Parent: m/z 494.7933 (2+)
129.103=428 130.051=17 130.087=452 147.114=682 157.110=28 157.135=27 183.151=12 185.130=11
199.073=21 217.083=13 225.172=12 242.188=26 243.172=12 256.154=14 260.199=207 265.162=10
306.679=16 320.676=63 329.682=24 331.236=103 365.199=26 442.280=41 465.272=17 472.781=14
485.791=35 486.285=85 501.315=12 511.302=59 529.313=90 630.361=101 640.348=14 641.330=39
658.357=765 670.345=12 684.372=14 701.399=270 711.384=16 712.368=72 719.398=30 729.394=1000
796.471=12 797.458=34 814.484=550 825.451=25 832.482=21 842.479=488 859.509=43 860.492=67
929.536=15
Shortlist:
1. RITASEALK - 99%
Modifications: none; Molecular formula: C42H77N13O14; Precursor error: +0.8 ppm; Share of listed intensity explained: 95%; Cleavages seen: 7 of 8; Source protein: calcium/calmodulin-dependent protein kinase (LOC113502491, A0A7E5WIA4); Organism: Trichoplusia ni; Neutral mass: 987.572 Da; Stretches of unproven order: T3-A4
Annotated peaks:
- 147.11: y1
- 260.20: y2
- 331.24: y3
- 719.40: y7
- 832.48: y8
- 442.28: b4
- 529.31: b5
- 265.16: b5^2
- 658.36: b6
- 329.68: b6^2
- 729.39: b7
- 365.20: b7^2
- 842.48: b8
- 129.10: y1-H2O
- 130.09: y1-NH3
- 242.19: y2-H2O
- 243.17: y2-NH3
- 511.30: b5-H2O
- 256.15: b5-H2O^2
- 640.35: b6-H2O
- 641.33: b6-NH3
- 320.68: b6-H2O^2
- 711.38: b7-H2O
- 712.37: b7-NH3
- 825.45: b8-NH3
- 501.32: a5
- 630.36: a6
- 701.40: a7
- 814.48: a8
- 485.79: precursor-H2O^2
- 486.29: precursor-NH3^2
- 157.14: internal-AL-CO
- 185.13: internal-AL
- 199.07: internal-SE-H2O
- 217.08: internal-SE

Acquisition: The sample analysed here came from Trichoplusia ni. Protein cleavage by trypsin. Peptides were fragmented with HCD and the spectra were recorded on Orbitrap Exploris 480.